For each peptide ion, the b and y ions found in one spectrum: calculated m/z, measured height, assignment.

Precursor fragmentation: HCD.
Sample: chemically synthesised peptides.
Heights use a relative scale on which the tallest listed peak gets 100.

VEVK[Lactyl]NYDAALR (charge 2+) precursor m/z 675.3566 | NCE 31
175.119	22 (y1)
229.118	100 (b2)
288.203	6 (y2)
328.187	15 (b3)
359.240	5 (y3)
403.208	1 (b6 2+)
430.277	24 (y4)
511.767	20 (y8 2+)
528.303	5 (b4)
545.304	21 (y5)
561.301	7 (y9 2+)
588.301	1 (b10 2+)
642.346	1 (b5)
708.367	27 (y6)
822.410	93 (y7)
1022.527	60 (y8)
1121.595	38 (y9)
1250.638	4 (y10)

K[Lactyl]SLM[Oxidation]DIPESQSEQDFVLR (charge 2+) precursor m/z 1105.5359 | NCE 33
175.119	8 (y1)
288.155	7 (b2)
288.203	5 (y2)
387.271	2 (y3)
401.239	12 (b3)
534.340	14 (y4)
548.275	14 (b4)
649.367	3 (y5)
663.302	16 (b5)
717.847	2 (y12 2+)
776.386	3 (b6)
777.425	4 (y6)
993.500	6 (y8)
1089.513	2 (b9)
1121.559	4 (y9)
1208.591	9 (y10)
1337.633	3 (y11)
1434.686	100 (y12)
1547.770	5 (y13)
1662.797	6 (y14)

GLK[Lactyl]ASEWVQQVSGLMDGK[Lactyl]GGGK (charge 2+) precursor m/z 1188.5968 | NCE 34
147.113	7 (y1)
171.113	10 (b2)
261.156	14 (y3)
318.177	63 (y4)
371.229	69 (b3)
442.266	22 (b4)
518.293	16 (y5)
529.298	11 (b5)
575.315	100 (y6)
690.342	37 (y7)
821.382	43 (y8)
844.420	15 (b7)
934.466	13 (y9)
943.488	14 (b8)
991.488	48 (y10)
1078.520	80 (y11)
1177.588	39 (y12)
1305.647	24 (y13)
1433.705	25 (y14)
1532.774	24 (y15)
1718.853	14 (y16)

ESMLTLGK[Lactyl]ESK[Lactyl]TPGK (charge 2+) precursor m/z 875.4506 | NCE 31
147.113	19 (y1)
204.134	19 (y2)
217.082	21 (b2)
301.187	100 (y3)
348.122	22 (b3)
402.235	33 (y4)
461.206	6 (b4)
562.254	14 (b5)
602.351	5 (y5)
675.338	1 (b6)
689.383	13 (y6)
701.893	2 (y12 2+)
725.361	2 (b12 2+)
732.360	1 (b7)
810.929	2 (y14 2+)
818.425	24 (y7)
932.476	1 (b8)
1018.542	4 (y8)
1075.563	54 (y9)
1188.647	15 (y10)
1289.695	16 (y11)
1348.667	3 (b11)
1402.779	2 (y12)
1449.714	5 (b12)
1533.819	1 (y13)

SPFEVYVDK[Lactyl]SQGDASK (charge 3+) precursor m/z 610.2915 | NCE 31
147.113	44 (y1)
185.092	19 (b2)
234.145	43 (y2)
305.182	20 (y3)
332.160	14 (b3)
420.209	15 (y4)
446.722	1 (y8 2+)
461.203	45 (b4)
477.230	72 (y5)
504.236	13 (y9 2+)
553.770	1 (y10 2+)
560.271	68 (b5)
605.289	38 (y6)
692.321	100 (y7)
705.333	15 (b12 2+)
723.335	54 (b6)
762.846	1 (b13 2+)
822.403	10 (b7)
892.437	5 (y8)
937.430	17 (b8)
1007.464	22 (y9)
1106.532	5 (y10)

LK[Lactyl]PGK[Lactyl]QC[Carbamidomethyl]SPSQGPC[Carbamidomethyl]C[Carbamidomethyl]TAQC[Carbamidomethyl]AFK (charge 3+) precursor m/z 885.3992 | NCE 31
147.113	100 (y1)
294.181	18 (y2)
314.207	51 (b2)
365.218	20 (y3)
398.732	14 (b6 2+)
525.249	3 (y4)
570.790	15 (b9 2+)
653.308	13 (y5)
755.372	5 (b13 2+)
796.456	5 (b6)
825.392	23 (y7)
1140.572	10 (b9)
1271.053	8 (y21 2+)

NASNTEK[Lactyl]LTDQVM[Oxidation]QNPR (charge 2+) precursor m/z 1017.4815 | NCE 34
175.119	41 (y1)
186.087	63 (b2)
272.172	97 (y2)
386.215	37 (y3)
488.210	13 (b5)
514.273	24 (y4)
617.253	13 (b6)
661.309	41 (y5)
760.377	19 (y6)
888.436	38 (y7)
1003.463	48 (y8)
1104.510	100 (y9)
1217.594	60 (y10)
1417.710	35 (y11)